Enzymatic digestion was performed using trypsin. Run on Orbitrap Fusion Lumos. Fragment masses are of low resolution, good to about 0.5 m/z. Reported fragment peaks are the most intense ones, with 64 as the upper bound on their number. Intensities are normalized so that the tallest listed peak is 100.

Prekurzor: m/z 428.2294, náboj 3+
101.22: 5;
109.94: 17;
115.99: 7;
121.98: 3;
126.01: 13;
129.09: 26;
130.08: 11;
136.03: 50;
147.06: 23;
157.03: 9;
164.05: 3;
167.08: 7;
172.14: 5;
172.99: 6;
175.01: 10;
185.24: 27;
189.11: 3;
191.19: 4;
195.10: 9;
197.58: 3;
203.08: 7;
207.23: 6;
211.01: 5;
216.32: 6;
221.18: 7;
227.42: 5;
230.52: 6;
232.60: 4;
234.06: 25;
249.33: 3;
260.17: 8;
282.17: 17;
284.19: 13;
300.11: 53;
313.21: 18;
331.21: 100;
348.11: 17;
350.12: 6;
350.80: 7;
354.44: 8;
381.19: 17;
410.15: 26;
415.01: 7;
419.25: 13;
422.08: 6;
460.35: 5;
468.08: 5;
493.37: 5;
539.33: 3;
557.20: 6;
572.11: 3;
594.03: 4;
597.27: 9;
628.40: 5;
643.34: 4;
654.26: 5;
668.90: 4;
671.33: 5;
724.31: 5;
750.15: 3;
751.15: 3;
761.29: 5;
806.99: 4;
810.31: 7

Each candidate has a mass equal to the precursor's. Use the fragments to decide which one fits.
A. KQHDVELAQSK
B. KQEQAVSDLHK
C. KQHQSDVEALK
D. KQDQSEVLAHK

C
Series b and y, matched ions: 4 for A, 5 for B, 10 for C and 4 for D.

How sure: 99%
Fragment assignments: y1 = 147.06 | y2 = 260.17 | y3 = 331.21 | y4 = 460.35 | y7 = 761.29 | y7++ = 381.19 | b6 = 724.31 | y3-H2O = 313.21 | y1-H2O or b2++ = 129.09 | imm(H) = 109.94